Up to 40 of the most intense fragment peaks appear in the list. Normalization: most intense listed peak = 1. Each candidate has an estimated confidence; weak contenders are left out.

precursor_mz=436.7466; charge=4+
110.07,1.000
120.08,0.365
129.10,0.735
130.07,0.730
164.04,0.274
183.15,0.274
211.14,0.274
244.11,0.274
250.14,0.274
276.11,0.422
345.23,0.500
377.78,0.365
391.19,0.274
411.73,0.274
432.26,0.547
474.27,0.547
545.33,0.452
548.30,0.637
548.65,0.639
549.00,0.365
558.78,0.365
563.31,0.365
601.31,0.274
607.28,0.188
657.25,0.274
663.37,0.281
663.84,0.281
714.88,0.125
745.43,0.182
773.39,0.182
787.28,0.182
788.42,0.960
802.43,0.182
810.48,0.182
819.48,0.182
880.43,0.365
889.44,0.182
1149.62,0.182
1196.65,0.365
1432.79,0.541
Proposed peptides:
- TPLHVASLHGWIDVAK (confidence 0.90)
Modified residues: none | Share of listed intensity explained: 35% | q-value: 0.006 | Species: Cucumis melo | Observed mass: 1742.957 Da
Peak annotations:
- imm(H), 110.07
- y1-H2O+, 129.10
- y5+, 545.33
- y15+++, 548.30
- y10++, 563.31
- y7+, 788.42
- b8+, 819.48
- y11+, 1196.65
- y13+, 1432.79

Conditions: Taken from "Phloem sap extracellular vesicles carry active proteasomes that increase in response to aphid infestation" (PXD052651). The sample was taken from Cucumis melo var. momordica. Recorded for this sample: material: phloem sap extracellular vesicles. The proteins were cleaved with trypsin. MS used: TripleTOF 5600.